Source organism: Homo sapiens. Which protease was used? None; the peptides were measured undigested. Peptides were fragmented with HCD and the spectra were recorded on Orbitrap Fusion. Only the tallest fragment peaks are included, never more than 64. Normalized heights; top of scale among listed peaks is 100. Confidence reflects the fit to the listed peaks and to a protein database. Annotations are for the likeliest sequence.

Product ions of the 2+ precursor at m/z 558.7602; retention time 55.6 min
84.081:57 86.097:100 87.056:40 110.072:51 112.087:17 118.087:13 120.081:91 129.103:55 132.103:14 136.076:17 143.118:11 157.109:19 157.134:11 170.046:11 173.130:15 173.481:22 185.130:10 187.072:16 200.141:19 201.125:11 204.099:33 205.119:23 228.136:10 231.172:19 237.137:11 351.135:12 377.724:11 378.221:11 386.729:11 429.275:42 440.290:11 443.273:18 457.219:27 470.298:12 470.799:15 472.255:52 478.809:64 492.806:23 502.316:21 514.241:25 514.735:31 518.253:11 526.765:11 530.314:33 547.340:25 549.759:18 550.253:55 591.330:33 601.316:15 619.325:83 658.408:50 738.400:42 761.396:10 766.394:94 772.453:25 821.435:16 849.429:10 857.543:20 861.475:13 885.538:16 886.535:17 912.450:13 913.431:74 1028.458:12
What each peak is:
766.394,b6
120.081,imm. F
619.325,b5
913.431,b7
550.253,precursor-NH3++
472.255,b4
738.400,a6
87.056,imm. N
204.099,y2
591.330,a5
457.219,b7++
514.241,b8++
549.759,precursor-H2O++
112.087,imm. R-NH3
187.072,y2-NH3
601.316,b5-H2O
351.135,y3
526.765,precursor-CH4SO++
849.429,b7-CH4SO
Sequence: RVSEFFM(+15.99)NA
Probability: 0.99
Elemental formula: C49H73N13O15S | Intensity explained: 42% | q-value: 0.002 | Protein's organism: Homo sapiens | Precursor neutral mass: 1115.506 Da
Apparently also in the isolation window: RPLYKNIVL (2+), giving y1 132.103, y2 231.172, b4 530.314, b5 658.408, b6 772.453, b7 885.538